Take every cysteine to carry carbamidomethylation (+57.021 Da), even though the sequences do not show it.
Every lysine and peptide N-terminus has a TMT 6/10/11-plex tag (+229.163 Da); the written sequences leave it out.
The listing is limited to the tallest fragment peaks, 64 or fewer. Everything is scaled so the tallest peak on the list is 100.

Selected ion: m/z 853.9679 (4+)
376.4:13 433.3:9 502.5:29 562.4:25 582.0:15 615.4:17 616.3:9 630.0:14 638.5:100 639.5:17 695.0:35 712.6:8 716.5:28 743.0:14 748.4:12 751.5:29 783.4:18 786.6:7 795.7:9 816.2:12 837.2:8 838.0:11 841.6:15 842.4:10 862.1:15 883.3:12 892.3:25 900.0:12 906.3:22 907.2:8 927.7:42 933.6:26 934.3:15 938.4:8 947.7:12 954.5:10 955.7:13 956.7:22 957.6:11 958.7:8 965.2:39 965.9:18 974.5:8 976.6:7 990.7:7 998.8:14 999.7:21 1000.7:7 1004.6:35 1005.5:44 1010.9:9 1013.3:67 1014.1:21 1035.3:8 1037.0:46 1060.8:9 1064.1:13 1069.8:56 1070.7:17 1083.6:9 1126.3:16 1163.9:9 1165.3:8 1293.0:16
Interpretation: GVSFDQANNLLIEPARIEEEELTLTILR
Probability: 90%
Mods: only the fixed ones
Elemental formula: C148[13C]4H251N38[15N]O49
Calculated monoisotopic mass: 3411.8452 Da
Error: -0.8 ppm
Intensity explained: 38%
Species: Homo sapiens
Measured neutral mass: 3411.842 Da
Stretches of unproven order: G1-N9, P14-A15, R16-E19, T25-R28
Labelled peaks: 502.5 -> y4, 615.4 -> y5, 616.3 -> y5 isotope, 638.5 -> y16+++ or b10++, 695.0 -> b11++, 716.5 -> y6, 751.5 -> y19+++ or b12++, 892.3 -> y15++, 900.0 -> b15++, 956.7 -> y16++, 1013.3 -> y17++, 1069.8 -> y18++, 1126.3 -> y19++, 1163.9 -> b19++, 1293.0 -> b21++

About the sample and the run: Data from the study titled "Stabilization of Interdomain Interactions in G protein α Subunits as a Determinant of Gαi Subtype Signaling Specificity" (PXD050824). The sample comes from Homo sapiens. The protein sample was treated with trypsin for digestion. Data were collected with CID fragmentation on Orbitrap Fusion. Fragment tolerance: 0.5 m/z.